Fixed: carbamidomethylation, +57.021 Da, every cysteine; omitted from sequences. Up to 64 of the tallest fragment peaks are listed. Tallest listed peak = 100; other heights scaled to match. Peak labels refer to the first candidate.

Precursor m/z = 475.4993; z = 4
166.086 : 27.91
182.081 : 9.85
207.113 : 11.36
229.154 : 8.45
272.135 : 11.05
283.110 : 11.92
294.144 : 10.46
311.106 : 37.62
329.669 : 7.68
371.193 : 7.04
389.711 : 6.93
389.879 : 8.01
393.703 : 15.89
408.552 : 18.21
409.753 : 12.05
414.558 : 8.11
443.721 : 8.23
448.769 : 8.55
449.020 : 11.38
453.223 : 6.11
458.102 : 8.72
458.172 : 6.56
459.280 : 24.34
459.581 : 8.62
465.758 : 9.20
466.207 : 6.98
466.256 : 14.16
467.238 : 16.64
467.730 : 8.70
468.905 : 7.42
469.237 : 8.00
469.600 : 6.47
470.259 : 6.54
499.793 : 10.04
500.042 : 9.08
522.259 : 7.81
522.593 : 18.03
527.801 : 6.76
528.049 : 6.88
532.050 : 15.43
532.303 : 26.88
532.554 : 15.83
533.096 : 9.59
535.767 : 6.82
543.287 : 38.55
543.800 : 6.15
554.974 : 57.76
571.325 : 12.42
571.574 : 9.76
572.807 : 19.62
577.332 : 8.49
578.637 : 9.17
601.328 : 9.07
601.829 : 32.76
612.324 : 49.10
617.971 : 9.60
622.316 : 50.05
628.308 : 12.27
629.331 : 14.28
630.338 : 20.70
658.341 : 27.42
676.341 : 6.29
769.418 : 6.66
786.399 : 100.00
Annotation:
166.09: y1 +F
612.32: y11 2+
408.55: y11 3+
543.29: y14 3+ +FKE
272.14: b2 +RD
676.34: b5 +FKE
535.77: b9 2+
578.64: b15 3+
329.67: b5-H2O 2+
Ranked matches:
1) RDFKEPPEAVADKIHF (75%)

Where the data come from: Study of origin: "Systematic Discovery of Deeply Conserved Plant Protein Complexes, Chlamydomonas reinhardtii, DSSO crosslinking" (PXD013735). The biological source of the sample is Chlamydomonas reinhardtii. The sample: run type: fraction series; strain: UTEX 90; material: whole-cell native extract; treatment: DSSO crosslinking (0.5 mM, 1 hour); extract: size exclusion chromatography fraction of native extract; fraction: SEC fraction 15. The digesting enzyme was chymotrypsin. Fragmentation: CID; instrument: Orbitrap Fusion Lumos.